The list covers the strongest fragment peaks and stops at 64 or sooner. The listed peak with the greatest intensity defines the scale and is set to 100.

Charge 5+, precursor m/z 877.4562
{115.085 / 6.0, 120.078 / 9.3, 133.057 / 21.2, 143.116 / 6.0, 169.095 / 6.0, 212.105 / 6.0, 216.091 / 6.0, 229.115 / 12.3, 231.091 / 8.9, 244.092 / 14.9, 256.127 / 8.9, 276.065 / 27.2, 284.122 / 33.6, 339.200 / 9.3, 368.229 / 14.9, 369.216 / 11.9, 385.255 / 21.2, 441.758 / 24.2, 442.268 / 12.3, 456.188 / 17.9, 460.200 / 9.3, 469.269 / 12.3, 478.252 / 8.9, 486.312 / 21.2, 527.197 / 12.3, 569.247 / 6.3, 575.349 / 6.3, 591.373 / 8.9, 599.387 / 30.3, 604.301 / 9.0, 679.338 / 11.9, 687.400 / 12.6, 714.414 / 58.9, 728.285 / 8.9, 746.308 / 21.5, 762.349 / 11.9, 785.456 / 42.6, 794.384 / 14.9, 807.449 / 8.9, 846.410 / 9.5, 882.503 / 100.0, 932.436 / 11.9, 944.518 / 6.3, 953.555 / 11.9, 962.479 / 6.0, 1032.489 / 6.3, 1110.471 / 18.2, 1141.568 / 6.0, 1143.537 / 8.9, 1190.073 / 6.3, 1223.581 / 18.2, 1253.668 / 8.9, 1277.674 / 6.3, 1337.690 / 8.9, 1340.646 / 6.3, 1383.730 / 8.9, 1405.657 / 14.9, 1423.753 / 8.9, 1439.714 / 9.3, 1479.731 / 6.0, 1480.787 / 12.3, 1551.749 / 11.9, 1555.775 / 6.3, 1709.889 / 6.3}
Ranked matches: {"DC(+57.02)VEELINHILSQIQSPNKPLHPQLPNEDAAPADLTPIR": "probable"}
Modifications: carbamidomethylation on C2
Backbone bonds with an ion: 14 of 38
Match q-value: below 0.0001
Residues whose order the peaks leave open: D1-C2, V3-L6, I7-H9, L11-S12, I14-L25, P26-A30, P37-R39
Annotation: internal PN (212.105), internal NE (244.092), b2 (276.065), internal PAD (284.122), internal PQL (339.200), y3-NH3 (368.229), y3 (385.255), y8(2+) (441.758), internal ILSQ (442.268), y4-NH3 (469.269), y4 (486.312), y5 (599.387), internal PQLPNE (679.338), y6 (714.414), b6-H2O (728.285), b6 (746.308), y7 (785.456), y8 (882.503), y9 (953.555), b9 (1110.471), b10 (1223.581), b12-H2O (1405.657), y14 (1479.731), y27(2+) (1480.787), b13 (1551.749)

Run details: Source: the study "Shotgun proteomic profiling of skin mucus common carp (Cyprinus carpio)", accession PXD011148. Taxonomy: Cyprinus carpio. Experimental condition: material: skin mucus; treatment: Ichthyophthirius multifiliis exposure by cohabitation; time: 1 day post-exposure; group: exposed 1 day. Digested with trypsin. Instrument: TripleTOF 5600.